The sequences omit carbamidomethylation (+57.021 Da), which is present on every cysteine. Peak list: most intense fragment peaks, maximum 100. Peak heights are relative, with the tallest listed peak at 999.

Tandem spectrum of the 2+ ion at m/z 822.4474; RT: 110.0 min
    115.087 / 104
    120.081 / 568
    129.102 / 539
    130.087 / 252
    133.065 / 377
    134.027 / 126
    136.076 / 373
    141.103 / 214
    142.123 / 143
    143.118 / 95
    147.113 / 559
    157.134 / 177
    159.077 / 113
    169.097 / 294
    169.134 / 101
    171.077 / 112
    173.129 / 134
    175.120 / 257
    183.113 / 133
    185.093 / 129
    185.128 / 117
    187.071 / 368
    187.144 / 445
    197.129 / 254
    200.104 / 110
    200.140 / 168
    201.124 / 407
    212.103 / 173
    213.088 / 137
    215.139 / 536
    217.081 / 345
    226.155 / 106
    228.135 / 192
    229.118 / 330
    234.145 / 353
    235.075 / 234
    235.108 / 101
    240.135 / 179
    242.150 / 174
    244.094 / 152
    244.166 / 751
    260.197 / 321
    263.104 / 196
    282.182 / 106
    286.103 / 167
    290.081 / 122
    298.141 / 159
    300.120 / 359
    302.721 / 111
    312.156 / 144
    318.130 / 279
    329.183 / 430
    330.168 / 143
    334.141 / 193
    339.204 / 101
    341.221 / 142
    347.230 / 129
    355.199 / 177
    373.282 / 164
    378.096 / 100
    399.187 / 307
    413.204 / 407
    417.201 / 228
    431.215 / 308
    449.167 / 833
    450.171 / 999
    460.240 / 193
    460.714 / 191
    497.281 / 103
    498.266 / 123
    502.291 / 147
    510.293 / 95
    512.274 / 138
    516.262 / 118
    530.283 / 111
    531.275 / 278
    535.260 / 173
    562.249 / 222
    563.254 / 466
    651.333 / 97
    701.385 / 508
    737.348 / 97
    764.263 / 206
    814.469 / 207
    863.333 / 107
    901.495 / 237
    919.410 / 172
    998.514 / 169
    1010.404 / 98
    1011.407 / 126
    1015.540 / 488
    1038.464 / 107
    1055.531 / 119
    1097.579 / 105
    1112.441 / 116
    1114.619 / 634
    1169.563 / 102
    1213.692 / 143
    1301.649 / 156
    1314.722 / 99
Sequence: ITDTVVNSIGLASEPK (99%)
Modifications: none; Formula: C71H122N18O26; Precursor error: +1.5 ppm; Backbone bonds with an ion: 12 of 15; Protein: Piwi-like protein (sago-1, A0A0T7CIX3); Species: Caenorhabditis elegans; Order not shown by the fragments: I1-T2, G10-L11, S13-E14
Peak identities:
244.166 → y2
1114.619 → y11
147.113 → y1
129.102 → y1-18
215.139 → b2
701.385 → y7
1015.540 → y10
187.144 → a2
329.183 → internal-GLAS
413.204 → b4-18
300.120 → internal-TDT-18
431.215 → b4
318.130 → internal-TDT
531.275 → y5
197.129 → b2-18
130.087 → y1-17
901.495 → y9
417.201 → internal-TDTV
814.469 → y8
460.240 → y4
355.199 → y3-18
242.150 → internal-GLA
998.514 → y10-17
502.291 → a5
312.156 → b3-18
1213.692 → y12
330.168 → b3
512.274 → b5-18
530.283 → b5
226.155 → y2-18
1097.579 → y11-17
1314.722 → y13

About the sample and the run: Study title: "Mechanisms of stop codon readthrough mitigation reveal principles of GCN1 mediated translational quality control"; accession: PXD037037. Species in the dataset: Caenorhabditis elegans and Homo sapiens. Cleaved with trypsin. The spectra come from Q Exactive HF, and fragmentation was by HCD.